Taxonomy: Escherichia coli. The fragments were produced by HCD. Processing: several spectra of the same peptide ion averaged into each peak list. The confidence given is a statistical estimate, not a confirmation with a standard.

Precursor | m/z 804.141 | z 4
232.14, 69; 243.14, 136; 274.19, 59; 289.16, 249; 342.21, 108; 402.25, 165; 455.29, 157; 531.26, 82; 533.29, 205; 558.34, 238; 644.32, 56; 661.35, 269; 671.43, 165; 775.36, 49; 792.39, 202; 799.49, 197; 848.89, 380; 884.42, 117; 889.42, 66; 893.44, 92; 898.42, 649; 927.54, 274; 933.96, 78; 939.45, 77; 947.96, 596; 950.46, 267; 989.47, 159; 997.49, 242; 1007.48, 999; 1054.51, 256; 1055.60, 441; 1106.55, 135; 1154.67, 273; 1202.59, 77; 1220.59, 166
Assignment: KWTDQSGQDRYTTEVVVNVGGTMQMLGGR [almost certain]
Modified residues: none
Calculated mass: 3212.5343 Da
Bonds covered: 15 of 28
Source protein: Single-stranded DNA-binding protein (ssb, P0AGE0)
Ions assigned:
232.14 y2
289.16 y3
402.25 y4
531.26 b4
533.29 y5
644.32 y6-NH3
661.35 y6
775.36 y7-NH3
792.39 y7
848.89 b14^2
889.42 b15-H2O^2
893.44 y8
898.42 b15^2
939.45 b16-NH3^2
947.96 b16^2
950.46 y9
989.47 y10-H2O
997.49 b17^2
1007.48 y10
1054.51 b18^2
1106.55 y11
1220.59 y12